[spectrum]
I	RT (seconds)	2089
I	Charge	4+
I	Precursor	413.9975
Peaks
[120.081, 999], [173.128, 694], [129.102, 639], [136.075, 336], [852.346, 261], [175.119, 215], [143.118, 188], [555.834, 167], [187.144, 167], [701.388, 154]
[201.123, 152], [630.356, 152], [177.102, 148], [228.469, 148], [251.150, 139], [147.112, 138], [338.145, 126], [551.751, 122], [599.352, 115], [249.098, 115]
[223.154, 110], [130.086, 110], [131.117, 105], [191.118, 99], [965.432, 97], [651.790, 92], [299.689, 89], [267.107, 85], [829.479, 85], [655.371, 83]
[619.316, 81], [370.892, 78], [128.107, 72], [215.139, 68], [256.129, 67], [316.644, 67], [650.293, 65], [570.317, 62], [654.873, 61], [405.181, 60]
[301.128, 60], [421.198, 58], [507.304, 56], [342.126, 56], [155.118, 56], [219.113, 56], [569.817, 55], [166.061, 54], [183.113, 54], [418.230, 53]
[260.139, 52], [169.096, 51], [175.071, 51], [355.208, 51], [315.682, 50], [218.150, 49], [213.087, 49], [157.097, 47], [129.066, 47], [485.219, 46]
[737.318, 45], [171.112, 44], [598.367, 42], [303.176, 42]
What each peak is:
175.119  y1 +R
630.356  y5
315.682  y5++
701.388  y6 +A
829.479  y7 +K
507.304  y9++ +AL
555.834  y10++ +P
370.892  y10+++
599.352  y11++ +S
Peptide candidates:
#1 LQTLSPALKAPEKTR: good, 90%
Mods: none | Elemental formula: C73H129N21O22 | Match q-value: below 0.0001 | Protein match: Origin recognition complex subunit 1 (ORC1, Q13415) | Observed mass: 1651.961 Da | Residues whose order the peaks leave open: L1-L4, A7-L8, P11-T14

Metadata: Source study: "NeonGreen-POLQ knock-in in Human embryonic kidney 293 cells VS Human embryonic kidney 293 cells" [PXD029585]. The analysed material came from Homo sapiens. Sample details: strain: HEK-293T; material: nuclear extract; extract: mNeonGreen-Trap immunoprecipitation. For digestion, trypsin was used. Spectra were acquired by HCD fragmentation; the instrument was Orbitrap Exploris 480.